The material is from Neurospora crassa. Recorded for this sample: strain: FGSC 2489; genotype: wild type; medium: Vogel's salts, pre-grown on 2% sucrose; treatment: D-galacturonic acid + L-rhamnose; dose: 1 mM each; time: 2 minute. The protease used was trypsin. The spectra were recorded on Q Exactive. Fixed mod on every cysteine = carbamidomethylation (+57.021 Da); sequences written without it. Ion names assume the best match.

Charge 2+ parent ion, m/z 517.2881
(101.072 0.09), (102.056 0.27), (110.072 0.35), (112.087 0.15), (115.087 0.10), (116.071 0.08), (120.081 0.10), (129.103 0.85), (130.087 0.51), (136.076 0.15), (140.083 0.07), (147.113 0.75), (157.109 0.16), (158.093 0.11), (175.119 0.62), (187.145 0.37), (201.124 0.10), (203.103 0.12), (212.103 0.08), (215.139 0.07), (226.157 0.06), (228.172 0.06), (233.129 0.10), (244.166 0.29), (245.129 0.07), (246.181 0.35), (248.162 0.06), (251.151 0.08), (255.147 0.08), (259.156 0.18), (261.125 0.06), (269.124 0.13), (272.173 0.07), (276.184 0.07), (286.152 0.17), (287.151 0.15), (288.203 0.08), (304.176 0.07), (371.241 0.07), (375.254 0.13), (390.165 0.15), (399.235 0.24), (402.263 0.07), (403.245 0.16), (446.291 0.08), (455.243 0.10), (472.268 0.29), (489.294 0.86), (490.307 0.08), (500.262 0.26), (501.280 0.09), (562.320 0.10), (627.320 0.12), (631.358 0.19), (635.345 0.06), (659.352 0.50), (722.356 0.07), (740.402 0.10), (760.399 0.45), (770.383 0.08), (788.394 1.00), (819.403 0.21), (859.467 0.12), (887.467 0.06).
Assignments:
102.056 a1
112.087 immonium R-NH3
129.103 y1-H2O
130.087 y1-NH3
136.076 immonium Y
147.113 y1
228.172 y2-H2O
246.181 y2
269.124 b2-NH3
286.152 b2
371.241 a3
390.165 internal PYE
399.235 b3
631.358 a5
635.345 y5
659.352 b5
760.399 a6
770.383 b6-H2O
788.394 b6
859.467 a7
887.467 b7
Possible sequences:
1. ERIPYEVK [0.99]
Chemical formula: C47H76N12O14; Monoisotopic mass: 1032.5604 Da; Precursor mass error: +1.2 ppm; Share of listed intensity explained: 49%; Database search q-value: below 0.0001; From protein: Orotidine 5'-phosphate decarboxylase (pyr-4, P05035); Protein's organism: Neurospora crassa; Residues whose order the peaks leave open: E1-R2, P4-Y5